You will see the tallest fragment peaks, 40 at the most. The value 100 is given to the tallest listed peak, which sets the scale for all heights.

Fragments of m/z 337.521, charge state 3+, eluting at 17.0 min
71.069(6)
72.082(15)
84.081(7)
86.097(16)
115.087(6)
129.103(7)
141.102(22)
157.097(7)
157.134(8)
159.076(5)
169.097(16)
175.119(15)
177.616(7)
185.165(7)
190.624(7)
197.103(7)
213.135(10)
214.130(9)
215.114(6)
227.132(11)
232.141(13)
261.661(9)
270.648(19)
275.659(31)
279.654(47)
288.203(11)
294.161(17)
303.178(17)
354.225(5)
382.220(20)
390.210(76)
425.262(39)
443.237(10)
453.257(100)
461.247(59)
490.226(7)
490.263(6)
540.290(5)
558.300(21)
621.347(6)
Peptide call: GRPAAPASAGR (confidence 0.99)
Modifications: none
Chemical formula: C41H71N17O13
Theoretical neutral mass: 1009.5417 Da
Explained intensity: 79%
Cleavages seen: 8 of 10
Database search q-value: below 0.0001
Order not fixed by the main ion series: G1-R2, P3-A4
Ion assignments:
175.12 → y1 +R
232.14 → y2 +G
303.18 → y3 +A
390.21 → y4 +S
461.25 → y5 +A
558.30 → y6 +P
279.65 → y6++
214.13 → b2 +GR
382.22 → b4 +PA
453.26 → b5 +A
227.13 → b5++
275.66 → b6++ +P
621.35 → b7 +A
215.11 → y2-NH3
443.24 → y5-H2O
540.29 → y6-H2O
270.65 → y6-H2O++
197.10 → b2-NH3
354.23 → a4
425.26 → a5
141.10 → internal PA-CO
159.08 → internal AS
169.10 → internal PA

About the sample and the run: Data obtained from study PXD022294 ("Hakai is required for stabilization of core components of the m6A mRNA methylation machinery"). The sample was prepared from Drosophila melanogaster. Conditions of this sample: strain: S2R+; material: cells; genotype: control knockdown (lacZ dsRNA). For digestion, trypsin was used. These are HCD spectra acquired on Q Exactive Plus.